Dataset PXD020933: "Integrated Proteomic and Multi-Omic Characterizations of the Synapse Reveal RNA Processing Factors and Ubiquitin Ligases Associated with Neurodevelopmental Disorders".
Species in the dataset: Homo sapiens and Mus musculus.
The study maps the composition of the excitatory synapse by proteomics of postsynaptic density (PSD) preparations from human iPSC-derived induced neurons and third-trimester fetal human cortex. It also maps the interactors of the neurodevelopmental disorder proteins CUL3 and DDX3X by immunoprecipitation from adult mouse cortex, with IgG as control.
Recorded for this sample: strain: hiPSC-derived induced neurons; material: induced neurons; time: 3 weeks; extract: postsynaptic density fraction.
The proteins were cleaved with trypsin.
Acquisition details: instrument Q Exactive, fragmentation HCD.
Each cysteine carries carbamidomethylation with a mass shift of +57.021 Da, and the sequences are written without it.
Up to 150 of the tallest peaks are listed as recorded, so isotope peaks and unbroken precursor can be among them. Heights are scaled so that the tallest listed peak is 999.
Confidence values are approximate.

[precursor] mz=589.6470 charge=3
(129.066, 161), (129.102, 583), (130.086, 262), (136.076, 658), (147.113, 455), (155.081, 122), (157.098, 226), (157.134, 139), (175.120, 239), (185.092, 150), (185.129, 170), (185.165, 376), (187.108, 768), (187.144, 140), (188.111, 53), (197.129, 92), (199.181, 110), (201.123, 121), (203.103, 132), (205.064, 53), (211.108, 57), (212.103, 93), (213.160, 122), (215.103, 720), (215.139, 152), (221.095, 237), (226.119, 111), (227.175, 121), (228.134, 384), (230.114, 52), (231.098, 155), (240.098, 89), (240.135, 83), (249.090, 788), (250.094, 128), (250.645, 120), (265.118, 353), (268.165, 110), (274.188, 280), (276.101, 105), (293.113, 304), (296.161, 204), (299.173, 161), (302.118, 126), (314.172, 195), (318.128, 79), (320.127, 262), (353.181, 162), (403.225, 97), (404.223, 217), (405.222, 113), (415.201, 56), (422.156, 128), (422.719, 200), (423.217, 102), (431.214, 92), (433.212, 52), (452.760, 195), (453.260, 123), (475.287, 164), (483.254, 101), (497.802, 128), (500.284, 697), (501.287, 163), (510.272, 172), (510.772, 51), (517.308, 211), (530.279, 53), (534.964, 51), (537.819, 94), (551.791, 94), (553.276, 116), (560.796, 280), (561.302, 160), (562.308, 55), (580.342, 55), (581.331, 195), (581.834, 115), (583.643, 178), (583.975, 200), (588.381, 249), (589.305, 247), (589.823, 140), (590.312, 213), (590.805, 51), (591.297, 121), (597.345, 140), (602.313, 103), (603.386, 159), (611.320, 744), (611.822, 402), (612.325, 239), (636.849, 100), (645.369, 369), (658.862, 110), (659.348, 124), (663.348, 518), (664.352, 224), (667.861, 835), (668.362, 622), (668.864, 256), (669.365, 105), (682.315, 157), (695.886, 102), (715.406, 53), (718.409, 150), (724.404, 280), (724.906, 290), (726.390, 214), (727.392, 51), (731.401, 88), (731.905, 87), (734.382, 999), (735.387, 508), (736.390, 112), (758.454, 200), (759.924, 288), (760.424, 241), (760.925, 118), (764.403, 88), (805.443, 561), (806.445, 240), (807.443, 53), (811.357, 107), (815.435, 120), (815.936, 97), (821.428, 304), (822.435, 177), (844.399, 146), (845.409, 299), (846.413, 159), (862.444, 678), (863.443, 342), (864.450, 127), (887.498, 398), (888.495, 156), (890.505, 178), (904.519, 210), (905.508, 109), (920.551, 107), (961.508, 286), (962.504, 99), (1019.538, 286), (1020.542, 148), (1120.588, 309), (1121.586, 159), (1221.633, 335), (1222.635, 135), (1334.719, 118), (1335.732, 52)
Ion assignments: 147.113 y1 | 475.287 y5 | 603.386 y6 | 718.409 y7 | 805.443 y8 | 403.225 y8(2+) | 904.519 y9 | 452.760 y9(2+) | 1019.538 y10 | 510.272 y10(2+) | 1120.588 y11 | 560.796 y11(2+) | 1221.633 y12 | 611.320 y12(2+) | 1334.719 y13 | 667.861 y13(2+) | 724.404 y14(2+) | 759.924 y15(2+) | 249.090 b2 | 320.127 b3 | 433.212 b4 | 129.102 y1-H2O | 130.086 y1-NH3 | 551.791 y11-H2O(2+) | 602.313 y12-H2O(2+) | 658.862 y13-H2O(2+) | 659.348 y13-NH3(2+) | 715.406 y14-H2O(2+) | 185.092 b2-CH4SO | 302.118 b3-H2O | 415.201 b4-H2O | 845.409 b8-H2O | 221.095 a2 | 583.643 prec-H2O(3+) | 318.128 internal TTD | 431.214 internal LTTD | 250.094 b2 13C | 453.260 y9(2+) 13C | 510.772 y10(2+) 13C | 561.302 y11(2+) 13C | 583.975 prec-H2O(3+) 13C | 611.822 y12(2+) 13C | 612.325 y12(2+) 13C2 | 668.362 y13(2+) 13C | 668.864 y13(2+) 13C2 | 669.365 y13(2+) 13C3 | 724.906 y14(2+) 13C | 760.424 y15(2+) 13C | 760.925 y15(2+) 13C2 | 806.445 y8 13C | 807.443 y8 13C2 | 846.413 b8-H2O 13C | 1020.542 y10 13C | 1121.586 y11 13C | 1222.635 y12 13C | 1335.732 y13 13C
ID: M[+15.9949]TAILTTDVSDKAGSIK
Reliability: about even
Close rivals: M[+15.9949]TAILTTDVSDKAGSLK [about even]
Likely interfering peptide: YEELQITAGR (2+), giving 175.120 y1 | 293.113 b2 | 404.223 y4 | 422.156 b3 | 517.308 y5 | 645.369 y6 | 758.454 y7 | 887.498 y8